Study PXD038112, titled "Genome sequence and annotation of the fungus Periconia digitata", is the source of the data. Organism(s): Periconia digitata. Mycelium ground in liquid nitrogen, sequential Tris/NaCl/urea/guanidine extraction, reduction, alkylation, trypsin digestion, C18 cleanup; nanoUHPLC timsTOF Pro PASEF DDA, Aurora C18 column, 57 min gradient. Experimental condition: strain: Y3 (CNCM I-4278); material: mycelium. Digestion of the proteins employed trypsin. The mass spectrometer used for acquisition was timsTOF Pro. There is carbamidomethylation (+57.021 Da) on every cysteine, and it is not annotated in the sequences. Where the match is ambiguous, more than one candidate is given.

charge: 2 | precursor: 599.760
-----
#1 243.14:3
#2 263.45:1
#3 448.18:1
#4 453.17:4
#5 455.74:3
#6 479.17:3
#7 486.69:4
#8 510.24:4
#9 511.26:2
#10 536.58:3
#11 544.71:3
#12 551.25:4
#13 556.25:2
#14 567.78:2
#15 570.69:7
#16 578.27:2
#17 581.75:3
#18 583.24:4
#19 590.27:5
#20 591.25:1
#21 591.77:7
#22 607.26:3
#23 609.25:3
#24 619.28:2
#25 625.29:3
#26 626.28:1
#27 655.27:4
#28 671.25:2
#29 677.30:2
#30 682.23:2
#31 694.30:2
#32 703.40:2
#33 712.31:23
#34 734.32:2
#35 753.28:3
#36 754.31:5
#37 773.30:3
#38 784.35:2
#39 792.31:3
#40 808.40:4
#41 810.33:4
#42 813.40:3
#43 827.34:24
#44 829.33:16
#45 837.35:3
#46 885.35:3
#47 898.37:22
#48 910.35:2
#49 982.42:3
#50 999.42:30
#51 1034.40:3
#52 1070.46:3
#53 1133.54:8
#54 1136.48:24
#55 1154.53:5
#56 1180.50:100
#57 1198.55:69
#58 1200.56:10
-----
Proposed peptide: QATADSDTFDK
Confidence: 99%
Mods: none
Chemical formula: C49H75N13O22
Monoisotopic mass: 1197.5150 Da
Taxon: Periconia digitata
Residues whose order the peaks leave open: D7-K11
Peak labels: 999.42 (y9), 827.34 (y7), 712.31 (y6), 898.37 (y8), 810.33 (y7-NH3), 1034.40 (b10-H2O), 982.42 (y9-NH3), 773.30 (b8-NH3), 625.29 (y5), 607.26 (y5-H2O), 1070.46 (y10), 694.30 (y6-H2O), 671.25 (b7-H2O), 591.25 (prec-NH3²⁺)